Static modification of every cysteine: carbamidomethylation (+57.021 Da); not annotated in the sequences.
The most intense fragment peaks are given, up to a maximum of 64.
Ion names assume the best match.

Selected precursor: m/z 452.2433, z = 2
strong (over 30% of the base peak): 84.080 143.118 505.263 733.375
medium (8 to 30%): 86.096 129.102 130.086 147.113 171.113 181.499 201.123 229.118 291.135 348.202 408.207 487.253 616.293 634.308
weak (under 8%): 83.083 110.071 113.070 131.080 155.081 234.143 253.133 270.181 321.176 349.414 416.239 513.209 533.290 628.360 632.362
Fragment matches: y(1) at 147.113, y(2) at 234.143, y(3) at 321.176, y(4) at 408.207, y(5) at 505.263, y(5)^2 at 253.133, y(6) at 634.308, y(7) at 733.375, b(2) at 171.113, b(3) at 270.181, y(1)-H2O at 129.102, y(1)-NH3 at 130.086, y(5)-H2O at 487.253, y(6)-H2O at 616.293, a(2) at 143.118, internal-VE-CO at 201.123, internal-VE at 229.118, immonium K-NH3 at 84.080
Candidate: AVVEPSSSK
Estimated probability: 99%
Mods: none
Molecular formula: C38H66N10O15
Mass error: +1.3 ppm
Share of listed intensity explained: 82%
From protein: Thioredoxin-like protein HCF164, chloroplastic (KIW84_024809, A0A9D4YHQ4)
Residues: 64-72
Species: Pisum sativum
Precursor neutral mass: 902.472 Da
Order not fixed by the main ion series: A1-V2

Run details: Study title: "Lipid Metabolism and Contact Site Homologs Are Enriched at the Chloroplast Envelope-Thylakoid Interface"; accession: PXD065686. Organism: Lathyrus oleraceus. Recorded for this sample: material: chloroplast membrane fraction; extract: sucrose gradient membrane fraction, in-gel tryptic digest. Proteins were subjected to digestion with trypsin. The measurements were made on Orbitrap Eclipse.